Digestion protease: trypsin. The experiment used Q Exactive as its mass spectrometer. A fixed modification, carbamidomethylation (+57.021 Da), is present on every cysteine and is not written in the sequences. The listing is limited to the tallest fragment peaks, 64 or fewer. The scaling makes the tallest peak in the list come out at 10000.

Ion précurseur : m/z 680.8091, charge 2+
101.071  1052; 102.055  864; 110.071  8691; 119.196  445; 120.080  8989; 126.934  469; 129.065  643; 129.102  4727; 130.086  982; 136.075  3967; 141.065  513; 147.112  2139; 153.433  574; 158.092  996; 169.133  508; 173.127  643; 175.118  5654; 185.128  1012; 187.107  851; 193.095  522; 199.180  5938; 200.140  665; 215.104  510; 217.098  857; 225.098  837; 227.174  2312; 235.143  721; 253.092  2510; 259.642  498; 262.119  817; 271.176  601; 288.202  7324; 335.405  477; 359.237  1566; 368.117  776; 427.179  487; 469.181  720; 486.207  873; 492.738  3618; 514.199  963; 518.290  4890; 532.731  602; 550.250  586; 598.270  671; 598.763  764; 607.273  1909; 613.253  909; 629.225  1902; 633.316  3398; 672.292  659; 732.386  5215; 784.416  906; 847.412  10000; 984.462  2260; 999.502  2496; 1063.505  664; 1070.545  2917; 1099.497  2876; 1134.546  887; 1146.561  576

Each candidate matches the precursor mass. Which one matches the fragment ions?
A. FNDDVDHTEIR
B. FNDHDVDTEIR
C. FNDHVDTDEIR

B, which is FNDHDVDTEIR.

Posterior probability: 0.99
Annotation:
175.118 y(1) +R
288.202 y(2) +I
518.290 y(4) +TE
633.316 y(5) +D
732.386 y(6) +V
847.412 y(7) +D
984.462 y(8) +H
492.738 y(8)++
1099.497 y(9) +D
550.250 y(9)++
607.273 y(10)++ +N
262.119 b(2) +FN
514.199 b(4) +DH
629.225 b(5) +D
158.092 y(1)-NH3
271.176 y(2)-NH3
598.270 y(10)-H2O++
598.763 y(10)-NH3++
486.207 a(4)
672.292 precursor-NH3++
225.098 int. DH-CO
253.092 int. DH
368.117 int. DHD
102.055 immonium E
110.071 immonium H
120.080 immonium F